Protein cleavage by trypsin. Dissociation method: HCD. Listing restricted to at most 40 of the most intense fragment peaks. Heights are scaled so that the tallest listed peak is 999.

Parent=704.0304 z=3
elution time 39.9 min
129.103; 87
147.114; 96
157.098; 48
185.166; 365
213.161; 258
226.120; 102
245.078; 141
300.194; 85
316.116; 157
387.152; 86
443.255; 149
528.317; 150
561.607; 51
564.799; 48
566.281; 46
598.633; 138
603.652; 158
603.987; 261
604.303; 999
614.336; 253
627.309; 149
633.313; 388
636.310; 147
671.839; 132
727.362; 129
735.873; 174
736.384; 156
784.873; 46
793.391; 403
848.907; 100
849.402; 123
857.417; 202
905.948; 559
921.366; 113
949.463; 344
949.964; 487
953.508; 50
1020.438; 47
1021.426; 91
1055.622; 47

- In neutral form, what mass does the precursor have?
  2109.069 Da, obtained as 3 × (m/z − 1.00728).

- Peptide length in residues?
  Residues: 19.

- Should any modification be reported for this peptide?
  No.

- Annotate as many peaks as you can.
  y1 at 147.114 | y8++ at 443.255 | y10++ at 564.799 | y11++ at 614.336 | y12++ at 671.839 | y13++ at 735.873 | y14++ at 793.391 | y15++ at 857.417 | y16++ at 905.948 | y16+++ at 604.303 | y17++ at 949.463 | y17+++ at 633.313 | b2 at 213.161 | b3 at 300.194 | y1-H2O at 129.103 | y13-NH3++ at 727.362 | y14-NH3++ at 784.873 | y15-NH3++ at 848.907 | a2 at 185.166 | int. PQ at 226.120 | y15-NH3++ 13C at 849.402 | y17++ 13C at 949.964

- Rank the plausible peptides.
  VLSPQDQDVQDNPRGRSAK
Certainty: 0.99
Runners-up: nothing close